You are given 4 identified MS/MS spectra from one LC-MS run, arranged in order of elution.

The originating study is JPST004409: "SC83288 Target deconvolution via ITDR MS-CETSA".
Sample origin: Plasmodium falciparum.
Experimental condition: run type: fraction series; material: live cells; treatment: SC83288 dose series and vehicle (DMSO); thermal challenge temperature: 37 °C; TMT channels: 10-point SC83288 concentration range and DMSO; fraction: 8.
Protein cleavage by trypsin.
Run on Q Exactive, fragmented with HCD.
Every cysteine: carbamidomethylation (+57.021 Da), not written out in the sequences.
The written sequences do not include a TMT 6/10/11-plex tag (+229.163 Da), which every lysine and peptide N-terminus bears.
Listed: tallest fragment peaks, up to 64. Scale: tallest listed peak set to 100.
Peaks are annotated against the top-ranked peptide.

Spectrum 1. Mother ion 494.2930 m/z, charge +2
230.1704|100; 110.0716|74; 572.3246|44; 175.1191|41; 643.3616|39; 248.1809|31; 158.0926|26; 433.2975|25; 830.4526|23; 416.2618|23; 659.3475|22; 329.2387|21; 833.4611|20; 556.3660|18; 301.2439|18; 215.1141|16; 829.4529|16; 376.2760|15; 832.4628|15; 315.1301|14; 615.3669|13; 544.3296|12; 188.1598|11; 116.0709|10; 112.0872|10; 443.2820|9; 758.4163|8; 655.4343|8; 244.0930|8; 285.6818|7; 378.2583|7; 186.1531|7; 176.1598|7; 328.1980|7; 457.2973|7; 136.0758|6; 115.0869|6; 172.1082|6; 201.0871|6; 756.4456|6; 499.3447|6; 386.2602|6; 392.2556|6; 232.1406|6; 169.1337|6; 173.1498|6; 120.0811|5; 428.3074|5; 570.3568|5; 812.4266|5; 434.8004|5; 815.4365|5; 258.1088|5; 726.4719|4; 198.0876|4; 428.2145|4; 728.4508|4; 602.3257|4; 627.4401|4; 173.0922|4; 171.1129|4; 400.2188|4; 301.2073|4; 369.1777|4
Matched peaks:
112.0872,R-NH3 immonium
158.0926,y1-NH3
175.1191,y1
215.1141,y2-NH3
230.1704,tag ion
232.1406,y2
244.0930,int(GGE)
258.1088,int(GEA)
301.2439,a1
315.1301,int(GGEA)
328.1980,y3-NH3
329.2387,b1
386.2602,b2
416.2618,y4
443.2820,b3
544.3296,a4
572.3246,b4
602.3257,y6
615.3669,a5
643.3616,b5
659.3475,y7
728.4508,a6
756.4456,b6
Suggested sequence: VGGEALGR
Chance of being right: 99%

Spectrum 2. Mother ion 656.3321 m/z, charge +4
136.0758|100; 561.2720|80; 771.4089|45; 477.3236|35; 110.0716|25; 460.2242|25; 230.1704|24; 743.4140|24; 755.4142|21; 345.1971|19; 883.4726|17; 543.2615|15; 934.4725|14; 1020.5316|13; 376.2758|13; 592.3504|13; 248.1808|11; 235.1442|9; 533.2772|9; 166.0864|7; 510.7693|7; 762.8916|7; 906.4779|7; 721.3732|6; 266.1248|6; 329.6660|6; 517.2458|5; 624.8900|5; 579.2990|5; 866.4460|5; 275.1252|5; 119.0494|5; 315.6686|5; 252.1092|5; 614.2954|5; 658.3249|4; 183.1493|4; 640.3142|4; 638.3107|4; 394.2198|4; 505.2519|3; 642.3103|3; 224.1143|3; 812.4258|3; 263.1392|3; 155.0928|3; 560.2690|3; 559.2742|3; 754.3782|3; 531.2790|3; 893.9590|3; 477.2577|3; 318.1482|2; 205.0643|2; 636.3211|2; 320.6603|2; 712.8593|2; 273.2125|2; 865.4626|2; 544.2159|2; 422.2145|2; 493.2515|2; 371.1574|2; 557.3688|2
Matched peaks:
110.0716,H immonium
136.0758,Y immonium
205.0643,int(M(+15.99)G)
224.1143,int(NH-CO)
230.1704,tag ion
235.1442,int(YV-CO)
252.1092,int(NH)
263.1392,int(YV)
266.1248,int(HQ)
275.1252,int(HH)
318.1482,int(M(+15.99)GI)
345.1971,b1
376.2758,y1
422.2145,int(GINH)
460.2242,b2
477.3236,y2
510.7693,y6²⁺
533.2772,a3
543.2615,b3-H2O
544.2159,int(HQYD)
561.2720,b3
579.2990,y7²⁺
592.3504,y3
636.3211,y8²⁺
640.3142,b4-H2O
658.3249,b4
712.8593,y10-NH3²⁺
721.3732,y10²⁺
743.4140,a5
755.4142,y4
771.4089,b5
865.4626,y5-H2O
866.4460,y5-NH3
883.4726,y5
906.4779,a6
934.4725,b6
1020.5316,y6
Suggested sequence: DDTPIYVM(+15.99)GINHHQYDTK picked at isotope +1
Chance of being right: 99%

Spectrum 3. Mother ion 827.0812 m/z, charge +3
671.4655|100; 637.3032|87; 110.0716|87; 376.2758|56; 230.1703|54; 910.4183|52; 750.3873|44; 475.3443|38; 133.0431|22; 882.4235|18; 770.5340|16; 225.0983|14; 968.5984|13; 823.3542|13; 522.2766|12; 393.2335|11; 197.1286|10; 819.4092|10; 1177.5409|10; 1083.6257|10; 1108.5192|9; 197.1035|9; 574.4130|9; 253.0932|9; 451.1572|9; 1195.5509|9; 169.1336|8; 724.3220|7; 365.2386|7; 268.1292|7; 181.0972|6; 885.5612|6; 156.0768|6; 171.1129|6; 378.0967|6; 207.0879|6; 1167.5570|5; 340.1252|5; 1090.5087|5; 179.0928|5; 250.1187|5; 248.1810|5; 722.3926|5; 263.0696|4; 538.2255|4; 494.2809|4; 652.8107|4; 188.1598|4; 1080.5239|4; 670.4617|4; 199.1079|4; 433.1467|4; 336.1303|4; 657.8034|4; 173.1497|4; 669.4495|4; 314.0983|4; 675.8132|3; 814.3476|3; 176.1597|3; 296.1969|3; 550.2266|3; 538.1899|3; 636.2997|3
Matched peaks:
110.0716,H immonium
133.0431,C(cam) immonium
169.1336,int(VP-CO)
171.1129,int(PT-CO)
181.0972,int(PT-H2O)
197.1035,int(SH-CO)
197.1286,int(VP)
199.1079,int(PT)
207.0879,int(SH-H2O)
225.0983,int(SH)
230.1703,tag ion
253.0932,int(HN(+0.98))
263.0696,int(N(+0.98)M(+15.99))
296.1969,int(VPV)
340.1252,int(SHN(+0.98))
365.2386,a1
376.2758,y1
378.0967,int(N(+0.98)M(+15.99)D)
393.2335,b1
475.3443,y2
494.2809,a2
522.2766,b2
538.2255,int(PTSHN(+0.98))
574.4130,y3
637.3032,b3
657.8034,b9-H2O²⁺
671.4655,y4
722.3926,a4
724.3220,b10²⁺
750.3873,b4
770.5340,y5
882.4235,a5
885.5612,y6
910.4183,b5
968.5984,y7-CH4SO
1080.5239,a7
1083.6257,y8-CH4SO
1090.5087,b7-H2O
1108.5192,b7
1167.5570,a8
1177.5409,b8-H2O
1195.5509,b8
Suggested sequence: YEDICPTSHN(+0.98)M(+15.99)DVPVVK
Chance of being right: 90%

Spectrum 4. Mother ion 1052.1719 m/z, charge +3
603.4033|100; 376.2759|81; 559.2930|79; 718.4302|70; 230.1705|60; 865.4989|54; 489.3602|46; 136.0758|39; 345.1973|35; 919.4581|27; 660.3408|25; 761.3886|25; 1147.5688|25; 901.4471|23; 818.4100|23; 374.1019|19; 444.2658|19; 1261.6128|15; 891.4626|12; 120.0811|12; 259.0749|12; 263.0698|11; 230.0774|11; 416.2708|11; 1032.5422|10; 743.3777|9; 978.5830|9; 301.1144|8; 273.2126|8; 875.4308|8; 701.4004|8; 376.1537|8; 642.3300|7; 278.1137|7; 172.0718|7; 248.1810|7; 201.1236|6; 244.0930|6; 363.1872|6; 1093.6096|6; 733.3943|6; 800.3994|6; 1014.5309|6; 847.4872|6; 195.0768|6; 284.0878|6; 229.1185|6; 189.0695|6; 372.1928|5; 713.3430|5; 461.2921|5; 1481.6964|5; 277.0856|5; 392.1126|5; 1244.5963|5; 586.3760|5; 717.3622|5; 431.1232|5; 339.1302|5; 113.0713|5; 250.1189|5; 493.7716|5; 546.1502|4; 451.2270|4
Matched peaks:
120.0811,F immonium
136.0758,Y immonium
172.0718,int(GN)
201.1236,int(LD-CO)
229.1185,int(LD)
230.0774,int(DN)
230.1705,tag ion
244.0930,int(NE)
250.1189,int(NY-CO)
278.1137,int(NY)
301.1144,int(GNE)
345.1973,b1
376.2759,y1
416.2708,a2
444.2658,b2
489.3602,y2
559.2930,b3
586.3760,y3-NH3
603.4033,y3
642.3300,b4-H2O
660.3408,b4
701.4004,y4-NH3
718.4302,y4
733.3943,a5
743.3777,b5-H2O
761.3886,b5
800.3994,b6-H2O
818.4100,b6
865.4989,y5
891.4626,a7
901.4471,b7-H2O
919.4581,b7
978.5830,y6
1014.5309,b8-H2O
1032.5422,b8
1093.6096,y7
1147.5688,b9
1244.5963,b10-NH3
1261.6128,b10
1481.6964,b12
Suggested sequence: DVDTTGTLDNYGM(+15.99)GNEMDIFN(+0.98)NLK picked at isotope +2
Chance of being right: 90%